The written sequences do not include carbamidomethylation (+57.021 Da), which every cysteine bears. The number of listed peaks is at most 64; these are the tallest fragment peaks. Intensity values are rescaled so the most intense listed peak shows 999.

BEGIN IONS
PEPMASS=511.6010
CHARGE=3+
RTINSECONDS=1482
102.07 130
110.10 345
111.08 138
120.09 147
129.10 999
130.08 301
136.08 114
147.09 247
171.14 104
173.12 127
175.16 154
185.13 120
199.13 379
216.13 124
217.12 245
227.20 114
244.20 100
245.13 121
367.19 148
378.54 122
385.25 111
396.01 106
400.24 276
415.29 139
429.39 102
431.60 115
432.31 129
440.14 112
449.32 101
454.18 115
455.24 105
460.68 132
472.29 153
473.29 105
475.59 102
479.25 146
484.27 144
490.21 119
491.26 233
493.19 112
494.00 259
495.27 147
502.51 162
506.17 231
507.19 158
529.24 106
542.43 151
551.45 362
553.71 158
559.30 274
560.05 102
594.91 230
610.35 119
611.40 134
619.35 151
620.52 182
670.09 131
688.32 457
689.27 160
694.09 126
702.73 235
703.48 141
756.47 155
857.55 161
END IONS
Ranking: {"KSESPFTHKVNMK": "very high, 99%"}
Elemental formula: C67H109N19O20S | Calculated monoisotopic mass: 1531.7817 Da | Mass error: -0.3 ppm | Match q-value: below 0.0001 | Source protein: Nexilin (Nexn, Q7TPW1) | Residues: 433-445 | Protein's organism: Mus musculus
Annotation: 110.10 imm H | 120.09 imm F | 129.10 y1-H2O | 147.09 y1 | 173.12 b3++ | 199.13 b2-NH3 | 216.13 b2 | 429.39 y7++ | 432.31 b4 | 491.26 y4 | 529.24 b5 | 551.45 y9++ | 594.91 y10++ | 619.35 y5 | 694.09 b12++ or y12-H2O++ | 756.47 y6 | 857.55 y7

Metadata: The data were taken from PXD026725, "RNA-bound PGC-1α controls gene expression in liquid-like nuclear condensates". Material from Mus musculus was analysed. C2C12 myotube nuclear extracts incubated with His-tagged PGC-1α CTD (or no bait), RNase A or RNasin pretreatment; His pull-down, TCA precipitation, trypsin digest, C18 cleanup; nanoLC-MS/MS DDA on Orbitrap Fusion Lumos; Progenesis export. The proteins were cleaved with trypsin. Fragment tolerance: 0.5 m/z.